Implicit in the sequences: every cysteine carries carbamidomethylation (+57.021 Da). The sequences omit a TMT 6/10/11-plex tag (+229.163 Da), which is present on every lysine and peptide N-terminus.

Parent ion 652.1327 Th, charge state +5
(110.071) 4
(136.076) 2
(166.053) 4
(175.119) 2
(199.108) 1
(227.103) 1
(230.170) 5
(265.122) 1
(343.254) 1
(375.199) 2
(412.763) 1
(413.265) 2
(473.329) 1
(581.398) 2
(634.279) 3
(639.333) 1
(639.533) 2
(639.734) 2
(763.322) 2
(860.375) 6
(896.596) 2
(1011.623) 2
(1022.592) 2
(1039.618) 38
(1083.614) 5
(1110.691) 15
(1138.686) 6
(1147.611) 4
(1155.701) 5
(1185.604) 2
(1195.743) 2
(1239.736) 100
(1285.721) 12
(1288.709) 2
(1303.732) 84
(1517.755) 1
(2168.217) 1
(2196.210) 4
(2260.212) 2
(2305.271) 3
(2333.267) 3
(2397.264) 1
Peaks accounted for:
110.071 → imm(H)
136.076 → imm(Y)
175.119 → y1
230.170 → cleaved tag
375.199 → y3
473.329 → a3
634.279 → y6
639.333 → precursor-64^5+
639.533 → precursor-64^5+ isotope
639.734 → precursor-64^5+ 2nd isotope
763.322 → y7
860.375 → y8
1185.604 → b9-64
1517.755 → y11
2196.210 → b15-64
2260.212 → b15
2333.267 → b16-64
2397.264 → b16
Assignment: AISSNM(ox)REDITYLYKHPEGSDAER
Match confidence: 0.90
PTMs: oxidation on M6 | Formula: C134[13C]8H224N36[15N]2O47S | Calculated monoisotopic mass: 3255.6236 Da | Share of listed intensity explained: 13% | Organism: Homo sapiens | Neutral mass: 3255.627 Da | Residues the ladder does not order: A1-L13, Y14-K15, G19-D21, A22-E23

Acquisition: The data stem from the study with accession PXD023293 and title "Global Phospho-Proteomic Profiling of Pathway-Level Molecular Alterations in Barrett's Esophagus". Biological source: Homo sapiens. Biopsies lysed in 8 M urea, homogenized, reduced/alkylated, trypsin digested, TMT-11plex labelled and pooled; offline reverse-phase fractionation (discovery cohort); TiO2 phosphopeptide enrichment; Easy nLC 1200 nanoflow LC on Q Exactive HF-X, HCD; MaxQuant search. The peptides come from proteins digested with trypsin. Instrument of acquisition: Q Exactive HF-X. The software merged each recognised isotope cluster into one peak at charge 1.